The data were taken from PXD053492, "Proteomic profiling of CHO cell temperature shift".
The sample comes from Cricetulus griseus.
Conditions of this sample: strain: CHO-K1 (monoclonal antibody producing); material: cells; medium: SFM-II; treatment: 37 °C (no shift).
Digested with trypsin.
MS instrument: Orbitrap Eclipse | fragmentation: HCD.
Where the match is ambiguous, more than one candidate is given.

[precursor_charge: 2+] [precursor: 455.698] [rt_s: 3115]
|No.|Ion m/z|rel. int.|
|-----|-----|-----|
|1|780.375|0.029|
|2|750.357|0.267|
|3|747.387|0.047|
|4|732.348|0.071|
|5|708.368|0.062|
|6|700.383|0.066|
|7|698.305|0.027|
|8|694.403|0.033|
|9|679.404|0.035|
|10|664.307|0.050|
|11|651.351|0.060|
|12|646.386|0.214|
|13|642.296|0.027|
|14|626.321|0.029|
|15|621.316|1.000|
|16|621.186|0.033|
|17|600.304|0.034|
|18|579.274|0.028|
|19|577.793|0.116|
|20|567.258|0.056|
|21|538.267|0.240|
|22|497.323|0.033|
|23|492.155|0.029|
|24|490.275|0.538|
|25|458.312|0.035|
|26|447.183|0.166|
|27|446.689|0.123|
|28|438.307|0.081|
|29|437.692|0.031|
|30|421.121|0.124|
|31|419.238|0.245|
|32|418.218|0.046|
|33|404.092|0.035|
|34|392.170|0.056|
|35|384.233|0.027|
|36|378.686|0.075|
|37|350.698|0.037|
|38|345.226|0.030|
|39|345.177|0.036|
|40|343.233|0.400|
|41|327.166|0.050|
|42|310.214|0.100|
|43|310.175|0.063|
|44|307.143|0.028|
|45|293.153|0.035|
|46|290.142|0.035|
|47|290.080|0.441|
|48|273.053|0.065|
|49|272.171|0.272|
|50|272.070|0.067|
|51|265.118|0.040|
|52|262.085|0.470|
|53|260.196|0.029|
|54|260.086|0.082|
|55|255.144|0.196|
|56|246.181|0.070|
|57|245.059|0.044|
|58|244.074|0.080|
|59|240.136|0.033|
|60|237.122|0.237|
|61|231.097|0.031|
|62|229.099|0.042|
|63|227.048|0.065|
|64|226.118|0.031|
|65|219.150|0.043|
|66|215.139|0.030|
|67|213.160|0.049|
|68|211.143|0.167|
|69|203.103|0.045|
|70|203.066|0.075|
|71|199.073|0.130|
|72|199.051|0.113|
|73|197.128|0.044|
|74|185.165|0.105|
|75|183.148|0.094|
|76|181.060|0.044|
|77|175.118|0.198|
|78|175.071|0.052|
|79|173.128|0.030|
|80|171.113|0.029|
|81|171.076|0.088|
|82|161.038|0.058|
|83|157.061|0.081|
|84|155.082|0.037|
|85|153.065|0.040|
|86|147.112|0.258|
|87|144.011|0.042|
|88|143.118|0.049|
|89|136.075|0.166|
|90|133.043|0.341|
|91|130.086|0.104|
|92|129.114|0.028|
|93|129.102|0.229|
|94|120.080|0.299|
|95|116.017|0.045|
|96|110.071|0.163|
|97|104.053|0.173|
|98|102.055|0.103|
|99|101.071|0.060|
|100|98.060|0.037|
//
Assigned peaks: {"175.118": "y1 +R", "272.171": "y2 +P", "419.238": "y3 +F", "490.275": "y4 +A", "621.316": "y5 +M", "750.357": "y6 +E", "290.080": "b2 +C(+57.02)E", "421.121": "b3 +M", "492.155": "b4 +A", "255.144": "y2-NH3", "732.348": "y6-H2O", "272.070": "b2-H2O", "133.043": "a1", "262.085": "a2", "446.689": "p-H2O^2", "447.183": "p-NH3^2", "102.055": "Imm-E", "104.053": "Imm-M", "120.080": "Imm-F", "129.114": "Imm-R"}
Peptide: C(+57.02)EMAFPR - confident, 99%
Modifications: carbamidomethylation on C1; Calculated monoisotopic mass: 909.3837 Da; Intensity explained: 47%; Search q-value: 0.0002; Measured neutral mass: 909.381 Da; Termini: one end was not made by the enzyme; Stretches of unproven order: none